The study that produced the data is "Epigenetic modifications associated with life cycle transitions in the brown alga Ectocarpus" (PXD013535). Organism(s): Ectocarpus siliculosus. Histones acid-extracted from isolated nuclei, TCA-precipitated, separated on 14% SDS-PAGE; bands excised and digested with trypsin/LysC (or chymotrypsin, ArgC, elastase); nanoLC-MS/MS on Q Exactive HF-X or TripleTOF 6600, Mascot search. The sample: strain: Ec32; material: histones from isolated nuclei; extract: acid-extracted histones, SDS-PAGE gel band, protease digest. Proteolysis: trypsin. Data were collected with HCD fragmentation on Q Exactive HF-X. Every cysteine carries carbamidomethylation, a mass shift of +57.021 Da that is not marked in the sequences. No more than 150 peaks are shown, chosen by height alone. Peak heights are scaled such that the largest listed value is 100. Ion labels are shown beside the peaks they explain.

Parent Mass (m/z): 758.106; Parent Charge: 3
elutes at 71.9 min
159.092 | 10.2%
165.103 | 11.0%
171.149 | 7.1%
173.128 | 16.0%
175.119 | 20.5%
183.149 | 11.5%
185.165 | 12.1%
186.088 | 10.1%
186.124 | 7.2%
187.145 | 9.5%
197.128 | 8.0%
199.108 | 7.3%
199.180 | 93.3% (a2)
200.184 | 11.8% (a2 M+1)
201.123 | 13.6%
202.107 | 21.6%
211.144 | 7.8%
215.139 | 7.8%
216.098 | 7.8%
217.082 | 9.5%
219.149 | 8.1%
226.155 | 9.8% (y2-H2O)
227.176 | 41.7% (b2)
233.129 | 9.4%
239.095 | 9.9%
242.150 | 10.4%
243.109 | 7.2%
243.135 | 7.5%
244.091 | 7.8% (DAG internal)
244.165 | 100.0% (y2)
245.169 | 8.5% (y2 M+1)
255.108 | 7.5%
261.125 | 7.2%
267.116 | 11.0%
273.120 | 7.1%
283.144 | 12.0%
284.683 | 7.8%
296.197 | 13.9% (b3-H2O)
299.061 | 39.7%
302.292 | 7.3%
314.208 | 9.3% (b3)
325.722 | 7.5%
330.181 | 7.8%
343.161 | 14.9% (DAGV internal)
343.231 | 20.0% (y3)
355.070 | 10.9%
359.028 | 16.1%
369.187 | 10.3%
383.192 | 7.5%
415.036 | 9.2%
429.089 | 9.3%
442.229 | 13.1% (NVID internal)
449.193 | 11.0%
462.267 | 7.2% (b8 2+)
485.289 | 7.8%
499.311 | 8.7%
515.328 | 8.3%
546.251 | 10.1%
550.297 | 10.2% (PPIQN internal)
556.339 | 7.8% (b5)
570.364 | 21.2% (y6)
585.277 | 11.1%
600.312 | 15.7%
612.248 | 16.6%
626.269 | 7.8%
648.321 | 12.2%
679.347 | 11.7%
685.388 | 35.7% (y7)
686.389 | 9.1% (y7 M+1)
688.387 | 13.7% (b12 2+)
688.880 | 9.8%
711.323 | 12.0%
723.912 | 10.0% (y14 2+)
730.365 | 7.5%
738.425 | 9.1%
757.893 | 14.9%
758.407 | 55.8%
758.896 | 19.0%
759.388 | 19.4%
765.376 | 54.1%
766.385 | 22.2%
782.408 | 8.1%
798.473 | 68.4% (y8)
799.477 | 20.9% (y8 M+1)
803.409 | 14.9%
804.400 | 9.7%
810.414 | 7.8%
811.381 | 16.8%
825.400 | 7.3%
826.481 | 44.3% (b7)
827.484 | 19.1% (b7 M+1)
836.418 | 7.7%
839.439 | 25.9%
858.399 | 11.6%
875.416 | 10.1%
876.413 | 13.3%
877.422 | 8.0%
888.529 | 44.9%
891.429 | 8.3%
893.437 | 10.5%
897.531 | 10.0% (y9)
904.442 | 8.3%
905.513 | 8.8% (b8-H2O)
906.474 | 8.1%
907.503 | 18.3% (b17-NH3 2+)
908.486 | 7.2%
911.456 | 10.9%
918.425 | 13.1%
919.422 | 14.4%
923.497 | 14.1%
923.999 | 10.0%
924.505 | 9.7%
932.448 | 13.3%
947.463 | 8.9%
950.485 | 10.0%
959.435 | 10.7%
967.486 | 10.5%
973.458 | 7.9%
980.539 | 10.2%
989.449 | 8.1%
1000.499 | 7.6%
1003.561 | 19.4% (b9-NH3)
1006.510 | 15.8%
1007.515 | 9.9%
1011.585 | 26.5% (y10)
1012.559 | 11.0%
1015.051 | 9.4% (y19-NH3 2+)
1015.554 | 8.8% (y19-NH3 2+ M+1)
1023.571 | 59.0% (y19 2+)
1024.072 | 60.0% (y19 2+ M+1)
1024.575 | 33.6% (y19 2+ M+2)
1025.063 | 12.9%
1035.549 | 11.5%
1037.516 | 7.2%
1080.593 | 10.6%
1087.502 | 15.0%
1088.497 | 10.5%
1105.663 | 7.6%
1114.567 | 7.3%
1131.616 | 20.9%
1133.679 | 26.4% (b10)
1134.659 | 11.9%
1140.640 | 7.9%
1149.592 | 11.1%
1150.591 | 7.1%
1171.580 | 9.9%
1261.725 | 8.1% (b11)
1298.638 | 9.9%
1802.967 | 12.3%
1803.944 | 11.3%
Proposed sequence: ILSIERNPPIQNVIDAGVVPK (confident)
Modifications: none; Molecular formula: C102H174N28O30; Calculated mass: 2271.2951 Da; Share of listed intensity explained: 39%; Cleavages seen: 13 of 20; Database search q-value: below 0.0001; Source protein: Importin subunit alpha (Esi_0254_0021, D8LJF5); Precursor neutral mass: 2271.296 Da